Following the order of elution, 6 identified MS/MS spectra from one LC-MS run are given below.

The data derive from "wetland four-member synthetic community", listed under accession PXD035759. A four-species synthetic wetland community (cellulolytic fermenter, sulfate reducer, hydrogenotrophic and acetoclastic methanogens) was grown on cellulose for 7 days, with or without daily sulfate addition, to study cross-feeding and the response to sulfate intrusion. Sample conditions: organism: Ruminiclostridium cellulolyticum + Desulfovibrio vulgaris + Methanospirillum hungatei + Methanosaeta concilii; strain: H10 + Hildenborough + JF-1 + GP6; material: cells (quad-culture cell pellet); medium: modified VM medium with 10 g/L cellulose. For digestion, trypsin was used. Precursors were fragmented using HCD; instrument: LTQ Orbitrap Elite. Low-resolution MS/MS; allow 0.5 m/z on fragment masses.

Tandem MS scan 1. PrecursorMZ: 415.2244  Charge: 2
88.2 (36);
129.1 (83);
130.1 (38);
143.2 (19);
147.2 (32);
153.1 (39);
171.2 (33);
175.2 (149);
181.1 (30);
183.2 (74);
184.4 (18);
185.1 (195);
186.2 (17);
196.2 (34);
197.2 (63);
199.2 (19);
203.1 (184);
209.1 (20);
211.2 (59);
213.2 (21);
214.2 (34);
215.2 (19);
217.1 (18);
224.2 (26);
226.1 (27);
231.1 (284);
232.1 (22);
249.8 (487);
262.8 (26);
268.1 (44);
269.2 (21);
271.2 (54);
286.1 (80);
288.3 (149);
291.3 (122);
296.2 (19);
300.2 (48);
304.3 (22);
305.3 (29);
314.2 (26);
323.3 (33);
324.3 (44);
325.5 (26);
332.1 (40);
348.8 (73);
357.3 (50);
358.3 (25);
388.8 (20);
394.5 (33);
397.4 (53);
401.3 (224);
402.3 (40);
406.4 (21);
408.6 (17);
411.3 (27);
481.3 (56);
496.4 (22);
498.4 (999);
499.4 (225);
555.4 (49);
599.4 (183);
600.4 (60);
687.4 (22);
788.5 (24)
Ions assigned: 175.2 -> y1; 203.1 -> a2; 213.2 -> b2-H2O; 231.1 -> b2; 249.8 -> y4(2+); 271.2 -> y2-NH3; 288.3 -> y2; 291.3 -> y5-H2O(2+); 300.2 -> y5(2+); 314.2 -> b3-H2O; 332.1 -> b3; 401.3 -> y3; 402.3 -> y3 isotope; 481.3 -> y4-NH3; 498.4 -> y4; 499.4 -> y4 isotope; 599.4 -> y5; 600.4 -> y5 isotope
Plausible peptides:
1. DDTPIIR (confidence 0.99)

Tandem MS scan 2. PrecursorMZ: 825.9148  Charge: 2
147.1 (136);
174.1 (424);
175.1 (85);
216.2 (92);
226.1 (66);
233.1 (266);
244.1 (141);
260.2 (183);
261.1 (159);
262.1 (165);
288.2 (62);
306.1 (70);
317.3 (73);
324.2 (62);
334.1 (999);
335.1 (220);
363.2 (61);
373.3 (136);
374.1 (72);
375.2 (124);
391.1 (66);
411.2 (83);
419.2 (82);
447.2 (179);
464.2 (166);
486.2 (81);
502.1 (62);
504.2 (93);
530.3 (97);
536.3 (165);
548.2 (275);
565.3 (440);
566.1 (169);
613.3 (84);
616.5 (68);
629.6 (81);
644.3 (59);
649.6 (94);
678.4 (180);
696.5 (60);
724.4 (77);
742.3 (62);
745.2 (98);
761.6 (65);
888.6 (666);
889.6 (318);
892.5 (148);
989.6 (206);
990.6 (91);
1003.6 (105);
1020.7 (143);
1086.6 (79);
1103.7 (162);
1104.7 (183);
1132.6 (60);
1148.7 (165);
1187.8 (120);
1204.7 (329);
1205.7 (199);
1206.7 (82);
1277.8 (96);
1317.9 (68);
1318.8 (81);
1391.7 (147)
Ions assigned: 147.1 -> y1; 244.1 -> y2-H2O; 262.1 -> y2; 306.1 -> a2; 334.1 -> b2; 363.2 -> y3; 419.2 -> a3; 447.2 -> b3; 464.2 -> y4; 530.3 -> b4-H2O; 548.2 -> b4; 565.3 -> y5; 566.1 -> y5 isotope; 644.3 -> b5-H2O; 678.4 -> y6; 745.2 -> b6-H2O; 888.6 -> y8; 889.6 -> y8 isotope; 989.6 -> y9; 990.6 -> y9 isotope; 1103.7 -> y10; 1204.7 -> y11; 1205.7 -> y11 isotope
Plausible peptides:
1. DW[+31.9898]LTNTPLITTTDK (confidence 0.90)

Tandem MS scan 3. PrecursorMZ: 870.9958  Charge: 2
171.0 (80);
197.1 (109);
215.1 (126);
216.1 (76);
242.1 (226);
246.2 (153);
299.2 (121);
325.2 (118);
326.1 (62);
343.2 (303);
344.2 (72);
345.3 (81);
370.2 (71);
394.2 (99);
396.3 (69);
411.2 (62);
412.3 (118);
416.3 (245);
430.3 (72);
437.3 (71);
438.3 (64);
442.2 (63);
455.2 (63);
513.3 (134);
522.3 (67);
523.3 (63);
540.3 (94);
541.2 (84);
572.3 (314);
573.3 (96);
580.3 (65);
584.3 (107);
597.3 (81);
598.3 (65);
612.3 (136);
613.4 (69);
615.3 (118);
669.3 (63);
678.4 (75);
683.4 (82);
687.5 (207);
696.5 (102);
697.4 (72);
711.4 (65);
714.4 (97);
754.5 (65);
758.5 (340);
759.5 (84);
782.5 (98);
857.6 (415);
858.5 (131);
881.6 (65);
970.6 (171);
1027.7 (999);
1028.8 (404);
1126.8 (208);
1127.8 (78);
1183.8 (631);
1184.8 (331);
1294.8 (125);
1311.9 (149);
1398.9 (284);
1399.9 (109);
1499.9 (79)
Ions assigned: 242.1 -> b3; 246.2 -> y2; 325.2 -> b4-H2O; 343.2 -> b4; 345.3 -> y3; 412.3 -> b5-H2O; 416.3 -> y4; 430.3 -> b5; 540.3 -> b6-H2O; 572.3 -> y6; 573.3 -> y6 isotope; 597.3 -> b7-H2O; 615.3 -> b7; 687.5 -> y7; 696.5 -> b8-H2O; 714.4 -> b8; 754.5 -> b9-NH3; 758.5 -> y8; 759.5 -> y8 isotope; 857.6 -> y9; 858.5 -> y9 isotope; 970.6 -> y10; 1027.7 -> y11; 1028.8 -> y11 isotope; 1126.8 -> y12; 1127.8 -> y12 isotope; 1183.8 -> y13; 1184.8 -> y13 isotope; 1294.8 -> y14-NH3; 1311.9 -> y14; 1398.9 -> y15; 1399.9 -> y15 isotope; 1499.9 -> y16
Plausible peptides:
1. GALTSQGVGIVADGVAVVK (confidence 0.99)

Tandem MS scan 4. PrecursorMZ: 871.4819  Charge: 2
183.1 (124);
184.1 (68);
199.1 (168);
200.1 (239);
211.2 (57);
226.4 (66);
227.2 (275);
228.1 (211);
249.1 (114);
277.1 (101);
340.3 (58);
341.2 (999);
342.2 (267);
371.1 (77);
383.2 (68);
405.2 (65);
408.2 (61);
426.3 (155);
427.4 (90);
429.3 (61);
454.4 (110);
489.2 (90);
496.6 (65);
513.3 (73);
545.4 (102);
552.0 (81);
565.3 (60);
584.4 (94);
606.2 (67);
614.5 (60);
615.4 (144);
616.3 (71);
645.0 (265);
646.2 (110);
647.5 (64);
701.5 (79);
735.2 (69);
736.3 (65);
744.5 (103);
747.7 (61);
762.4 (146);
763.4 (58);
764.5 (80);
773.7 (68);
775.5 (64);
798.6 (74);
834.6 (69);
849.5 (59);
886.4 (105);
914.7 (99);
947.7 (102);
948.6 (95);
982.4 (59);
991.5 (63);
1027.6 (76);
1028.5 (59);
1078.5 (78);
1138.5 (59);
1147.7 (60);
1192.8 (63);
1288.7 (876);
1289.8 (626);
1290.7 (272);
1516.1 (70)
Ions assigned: 199.1 -> a2; 227.2 -> b2; 341.2 -> b3; 426.3 -> a4; 454.4 -> b4; 545.4 -> y5; 645.0 -> y12(2+); 647.5 -> b6-NH3; 701.5 -> y13(2+); 775.5 -> y7; 886.4 -> y8-H2O; 991.5 -> y9; 1288.7 -> y12; 1289.8 -> y12 isotope
Plausible peptides:
1. ILNIPLSSEETGLLN[+0.9840]K (confidence 0.95)

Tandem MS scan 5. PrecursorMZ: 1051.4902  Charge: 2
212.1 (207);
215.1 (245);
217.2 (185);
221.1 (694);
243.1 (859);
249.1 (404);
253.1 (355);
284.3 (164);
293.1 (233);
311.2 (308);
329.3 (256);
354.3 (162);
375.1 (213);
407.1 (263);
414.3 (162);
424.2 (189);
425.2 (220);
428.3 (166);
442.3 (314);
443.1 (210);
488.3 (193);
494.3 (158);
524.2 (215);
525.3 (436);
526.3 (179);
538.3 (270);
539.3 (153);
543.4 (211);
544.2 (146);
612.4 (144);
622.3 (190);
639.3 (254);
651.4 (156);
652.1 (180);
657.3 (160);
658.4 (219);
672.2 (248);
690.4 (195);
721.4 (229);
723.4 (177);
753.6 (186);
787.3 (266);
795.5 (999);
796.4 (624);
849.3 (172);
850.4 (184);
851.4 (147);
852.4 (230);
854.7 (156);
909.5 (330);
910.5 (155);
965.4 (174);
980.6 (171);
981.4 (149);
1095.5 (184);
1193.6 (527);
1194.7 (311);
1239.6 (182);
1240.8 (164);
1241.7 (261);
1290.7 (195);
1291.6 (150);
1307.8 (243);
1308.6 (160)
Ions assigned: 243.1 -> b2; 253.1 -> y2; 354.3 -> y3; 488.3 -> b4; 651.4 -> b5; 795.5 -> y8; 796.4 -> y8 isotope; 849.3 -> b7-H2O; 850.4 -> b7-NH3; 909.5 -> y9; 910.5 -> y9 isotope; 980.6 -> b8; 1193.6 -> b10; 1194.7 -> b10 isotope; 1290.7 -> b11-NH3; 1291.6 -> b11-NH3 isotope; 1307.8 -> b11; 1308.6 -> b11 isotope
Plausible peptides:
1. LEMNYDTLNVNPGSSITFS (confidence 0.90)

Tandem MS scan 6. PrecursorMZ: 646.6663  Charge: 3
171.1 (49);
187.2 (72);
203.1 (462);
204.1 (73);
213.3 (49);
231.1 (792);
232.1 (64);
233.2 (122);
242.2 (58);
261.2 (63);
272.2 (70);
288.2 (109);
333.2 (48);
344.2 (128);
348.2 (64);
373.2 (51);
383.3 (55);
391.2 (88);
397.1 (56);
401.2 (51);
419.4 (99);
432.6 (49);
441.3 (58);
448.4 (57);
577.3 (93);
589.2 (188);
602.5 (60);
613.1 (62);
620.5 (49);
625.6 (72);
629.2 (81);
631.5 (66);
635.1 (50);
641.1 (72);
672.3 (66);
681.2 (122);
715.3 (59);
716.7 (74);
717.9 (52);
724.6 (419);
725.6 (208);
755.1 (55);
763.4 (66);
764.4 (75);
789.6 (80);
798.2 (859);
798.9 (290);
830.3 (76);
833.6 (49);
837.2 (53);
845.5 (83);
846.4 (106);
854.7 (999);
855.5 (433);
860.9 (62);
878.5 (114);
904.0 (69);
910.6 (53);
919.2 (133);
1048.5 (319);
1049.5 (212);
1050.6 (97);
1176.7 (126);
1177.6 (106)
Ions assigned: 203.1 -> a2; 231.1 -> b2; 333.2 -> y3; 344.2 -> b3; 448.4 -> y4; 577.3 -> y5; 589.2 -> y10(2+); 681.2 -> y12(2+); 724.6 -> y13(2+); 763.4 -> y6; 798.2 -> y14(2+); 845.5 -> y15-H2O(2+); 854.7 -> y15(2+); 878.5 -> y7; 919.2 -> y16(2+); 1048.5 -> y9; 1049.5 -> y9 isotope; 1176.7 -> y10; 1177.6 -> y10 isotope
Plausible peptides:
1. TEIFSAIKGLDWQ[+0.9840]DSVK (confidence 0.98)